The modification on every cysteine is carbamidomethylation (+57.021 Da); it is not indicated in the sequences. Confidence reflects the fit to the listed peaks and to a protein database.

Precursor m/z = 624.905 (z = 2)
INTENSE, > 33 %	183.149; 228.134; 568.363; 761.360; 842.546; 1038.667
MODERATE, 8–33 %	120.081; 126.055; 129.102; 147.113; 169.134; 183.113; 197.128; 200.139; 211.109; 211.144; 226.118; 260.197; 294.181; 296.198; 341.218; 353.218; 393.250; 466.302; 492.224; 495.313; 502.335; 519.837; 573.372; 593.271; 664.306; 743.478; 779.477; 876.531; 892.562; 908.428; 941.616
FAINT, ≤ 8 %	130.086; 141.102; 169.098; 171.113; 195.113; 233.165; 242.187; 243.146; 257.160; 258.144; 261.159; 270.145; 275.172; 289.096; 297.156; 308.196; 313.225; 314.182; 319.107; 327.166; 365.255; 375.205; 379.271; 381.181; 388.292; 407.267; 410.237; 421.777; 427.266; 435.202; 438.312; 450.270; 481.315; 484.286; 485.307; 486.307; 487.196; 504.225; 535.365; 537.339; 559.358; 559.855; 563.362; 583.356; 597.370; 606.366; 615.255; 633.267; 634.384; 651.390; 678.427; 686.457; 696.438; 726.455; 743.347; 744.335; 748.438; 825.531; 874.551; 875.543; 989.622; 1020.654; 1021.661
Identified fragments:
147.113  y1 +K
260.197  y2 +L
388.292  y3 +K
502.335  y4 +N
573.372  y5 +A
686.457  y6 +I
743.478  y7 +G
842.546  y8 +V
421.777  y8++
941.616  y9 +V
1038.667  y10 +P
519.837  y10++
568.363  y11++ +P
211.144  b2 +LP
308.196  b3 +P
407.267  b4 +V
989.622  b10
495.313  b10++
129.102  y1-H2O
130.086  y1-NH3
242.187  y2-H2O
485.307  y4-NH3
726.455  y7-NH3
559.855  y11-NH3++
486.307  b10-H2O++
183.149  a2
379.271  a4
169.134  internal PV-CO
171.113  internal GI
195.113  internal PP
197.128  internal PV
243.146  internal NK
294.181  internal PPV
296.198  internal PVV
314.182  internal ANK
341.218  internal VGIA
353.218  internal PVVG
393.250  internal PPVV
427.266  internal IANK
450.270  internal PPVVG
466.302  internal PVVGI
537.339  internal PVVGIA
Leading candidate: LPPVVGIANKLK
Confidence: confident, 99%
Mods: none; Calculated monoisotopic mass: 1247.7965 Da; Intensity explained: 56%; Precursor neutral mass: 1247.795 Da

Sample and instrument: Spectra were acquired by HCD fragmentation. These are synthetic peptides, not a digest.